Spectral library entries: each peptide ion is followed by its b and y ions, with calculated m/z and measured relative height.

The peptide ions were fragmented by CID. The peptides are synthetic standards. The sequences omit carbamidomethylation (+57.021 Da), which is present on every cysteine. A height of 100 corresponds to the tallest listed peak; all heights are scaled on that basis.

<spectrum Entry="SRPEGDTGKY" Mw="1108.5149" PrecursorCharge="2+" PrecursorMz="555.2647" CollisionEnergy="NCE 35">
<mz_values>642.284 468.245 800.353 464.728 527.257 743.332 928.448 310.176 866.389 433.698 244.140 470.236 182.081 400.680 640.294 292.140 367.198 341.193 372.170 511.749</mz_values>
<intensity_values>100.0 71.0 70.0 51.0 31.0 23.0 21.0 16.0 15.0 13.0 12.0 11.0 8.0 5.0 5.0 4.0 3.0 2.0 2.0 2.0</intensity_values>
<label>"b6+" "y4+" "b8+" "b9++" "b5+" "b7+" "b9+" "y2+" "y8+" "y8++" "b2+" "b4+" "y1+" "b8++" "y6+" "y5++" "y3+" "b3+" "b7++" "y9++"</label>
</spectrum>

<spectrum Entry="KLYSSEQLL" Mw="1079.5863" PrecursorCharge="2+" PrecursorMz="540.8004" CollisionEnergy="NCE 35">
<mz_values>475.253 836.415 949.499 405.250 245.186 676.351 708.356 418.711 492.282 839.415 242.186 373.245 579.314 354.682 502.287 589.319 290.160</mz_values>
<intensity_values>100.0 68.0 63.0 23.0 18.0 15.0 15.0 13.0 9.0 7.0 6.0 6.0 6.0 4.0 4.0 4.0 1.0</intensity_values>
<label>"b8++" "b7+" "b8+" "b3+" "y2+" "y6+" "b6+" "b7++" "b4+" "y7+" "b2+" "y3+" "b5+" "b6++" "y4+" "y5+" "b5++"</label>
</spectrum>

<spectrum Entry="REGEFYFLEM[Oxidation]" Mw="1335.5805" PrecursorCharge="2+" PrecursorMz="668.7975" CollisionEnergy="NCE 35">
<mz_values>1042.499 1171.542 929.415 782.347 555.248 408.180 619.283 295.096 586.275 718.312 472.215 865.380 521.753 465.211 1051.444</mz_values>
<intensity_values>100.0 87.0 70.0 68.0 50.0 33.0 26.0 25.0 21.0 16.0 11.0 11.0 7.0 2.0 1.0</intensity_values>
<label>"b8+" "b9+" "b7+" "b6+" "y4+" "y3+" "b5+" "y2+" "b9++" "y5+" "b4+" "y6+" "b8++" "b7++" "y8+"</label>
</spectrum>

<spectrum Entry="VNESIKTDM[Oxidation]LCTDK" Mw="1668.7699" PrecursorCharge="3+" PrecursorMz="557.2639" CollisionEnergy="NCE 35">
<mz_values>728.837 664.315 785.858 620.799 214.119 564.257 343.161 523.218 500.210 543.277 783.338 636.302 392.172 430.193 444.227 449.686 762.339 772.420 999.412 363.187 517.745 704.826</mz_values>
<intensity_values>100.0 41.0 40.0 30.0 10.0 8.0 6.0 5.0 4.0 4.0 4.0 3.0 2.0 2.0 2.0 2.0 2.0 2.0 2.0 1.0 1.0 1.0</intensity_values>
<label>"y12++" "y11++" "y13++" "y10++" "b2+" "y9++" "b3+" "y4+" "y8++" "b5+" "y6+" "y5+" "y6++" "b4+" "b8++" "y7++" "b13++" "b7+" "y8+" "y3+" "b9++" "b12++"</label>
</spectrum>

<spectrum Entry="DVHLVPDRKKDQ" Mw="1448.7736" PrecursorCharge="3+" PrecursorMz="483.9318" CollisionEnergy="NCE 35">
<mz_values>618.346 549.817 337.701 443.741 652.359 352.162 466.751 493.275 465.246 661.367 564.314 147.076 594.846 886.474 388.701 776.394</mz_values>
<intensity_values>100.0 87.5 45.8 45.8 37.5 33.3 29.2 25.0 20.8 16.7 12.5 8.3 8.3 8.3 4.2 4.2</intensity_values>
<label>"y10++" "y9++" "y5++" "y7++" "b11++" "b3+" "b8++" "y8++" "b4+" "b6+" "b5+" "y1+" "b10++" "y7+" "b7++" "b7+"</label>
</spectrum>

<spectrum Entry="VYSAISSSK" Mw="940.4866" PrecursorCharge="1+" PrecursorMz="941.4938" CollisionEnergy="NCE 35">
<mz_values>408.209 679.362 521.293 592.330 534.292 421.208 621.324 321.177 842.425 350.171 795.388 708.356</mz_values>
<intensity_values>100.0 92.0 46.0 26.0 25.0 19.0 15.0 13.0 13.0 9.0 8.0 7.0</intensity_values>
<label>"y4+" "y7+" "y5+" "y6+" "b5+" "b4+" "b6+" "y3+" "y8+" "b3+" "b8+" "b7+"</label>
</spectrum>

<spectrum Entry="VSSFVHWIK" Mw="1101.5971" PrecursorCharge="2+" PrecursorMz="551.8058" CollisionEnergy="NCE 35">
<mz_values>502.272 458.756 916.504 583.335 682.404 956.499 446.276 829.472 657.336 1003.536 843.415 421.208 415.240 520.277 187.108 260.197 341.705 422.211 274.140</mz_values>
<intensity_values>100.0 97.0 56.0 49.0 37.0 34.0 33.0 27.0 24.0 17.0 13.0 10.0 8.0 8.0 7.0 7.0 3.0 2.0 1.0</intensity_values>
<label>"y8++" "y7++" "y7+" "y4+" "y5+" "b8+" "y3+" "y6+" "b6+" "y8+" "b7+" "b4+" "y6++" "b5+" "b2+" "y2+" "y5++" "b7++" "b3+"</label>
</spectrum>

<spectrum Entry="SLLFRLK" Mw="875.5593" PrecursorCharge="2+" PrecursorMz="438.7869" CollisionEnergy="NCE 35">
<mz_values>676.450 338.729 563.366 201.123 395.271 416.298 730.461 314.207 617.377 147.113 260.197</mz_values>
<intensity_values>100.0 59.0 55.0 31.0 13.0 12.0 11.0 8.0 5.0 3.0 2.0</intensity_values>
<label>"y5+" "y5++" "y4+" "b2+" "y6++" "y3+" "b6+" "b3+" "b5+" "y1+" "y2+"</label>
</spectrum>

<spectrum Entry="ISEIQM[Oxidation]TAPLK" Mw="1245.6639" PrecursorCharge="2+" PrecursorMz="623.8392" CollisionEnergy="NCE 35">
<mz_values>357.250 804.428 890.429 917.512 428.287 676.370 1046.555 529.334 567.297 330.166 523.781 1100.566 443.250 1133.587 819.392 571.309 718.344 459.260 201.123 260.197 402.718 987.482</mz_values>
<intensity_values>100.0 83.0 48.0 38.0 36.0 35.0 27.0 24.0 22.0 20.0 19.0 16.0 15.0 15.0 12.0 8.0 8.0 5.0 4.0 3.0 3.0 3.0</intensity_values>
<label>"y3+" "y7+" "b8+" "y8+" "y4+" "y6+" "y9+" "y5+" "y10++" "b3+" "y9++" "b10+" "b4+" "y10+" "b7+" "b5+" "b6+" "y8++" "b2+" "y2+" "y7++" "b9+"</label>
</spectrum>

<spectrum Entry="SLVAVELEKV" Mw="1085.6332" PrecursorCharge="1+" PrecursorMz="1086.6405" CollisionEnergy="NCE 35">
<mz_values>841.467 599.340 712.424 617.350 488.308 787.456 969.562 470.297 371.229 716.419 886.524 999.608</mz_values>
<intensity_values>100.0 97.3 63.5 39.2 35.1 35.1 32.4 27.0 24.3 24.3 20.3 2.7</intensity_values>
<label>"b8+" "b6+" "b7+" "y5+" "y4+" "y7+" "b9+" "b5+" "b4+" "y6+" "y8+" "y9+"</label>
</spectrum>

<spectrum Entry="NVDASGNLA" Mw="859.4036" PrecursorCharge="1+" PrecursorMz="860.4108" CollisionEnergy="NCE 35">
<mz_values>771.363 658.279 647.299 461.235 487.215 532.273 544.236 400.183</mz_values>
<intensity_values>100.0 13.0 9.0 6.0 5.0 4.0 3.0 2.0</intensity_values>
<label>"b8+" "b7+" "y7+" "y5+" "b5+" "y6+" "b6+" "b4+"</label>
</spectrum>

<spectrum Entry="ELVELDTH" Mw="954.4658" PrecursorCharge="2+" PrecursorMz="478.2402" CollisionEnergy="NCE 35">
<mz_values>614.278 372.151 485.235 357.177 713.346 257.124 342.202 243.134 699.356 156.077 413.719 471.245 584.329 307.643</mz_values>
<intensity_values>100.0 89.0 67.0 54.0 30.0 21.0 14.0 13.0 5.0 4.0 3.0 3.0 3.0 1.0</intensity_values>
<label>"y5+" "y3+" "y4+" "y6++" "y6+" "y2+" "b3+" "b2+" "b6+" "y1+" "y7++" "b4+" "b5+" "y5++"</label>
</spectrum>

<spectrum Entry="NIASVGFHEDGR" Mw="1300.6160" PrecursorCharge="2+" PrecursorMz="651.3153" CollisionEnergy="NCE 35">
<mz_values>817.359 537.752 1074.496 1070.490 1003.459 232.140 613.269 916.427 760.337 502.233 228.134 299.171 476.210 594.294 826.421 347.167 955.463 386.203 458.717 542.293 409.183 485.272 689.362</mz_values>
<intensity_values>100.0 80.0 53.0 47.0 42.0 27.0 27.0 26.0 21.0 17.0 16.0 15.0 14.0 10.0 9.0 7.0 7.0 6.0 4.0 3.0 2.0 2.0 2.0</intensity_values>
<label>"y7+" "y10++" "y10+" "b10+" "y9+" "y2+" "y5+" "y8+" "y6+" "y9++" "b2+" "b3+" "y4+" "y11++" "b8+" "y3+" "b9+" "b4+" "y8++" "b6+" "y7++" "b5+" "b7+"</label>
</spectrum>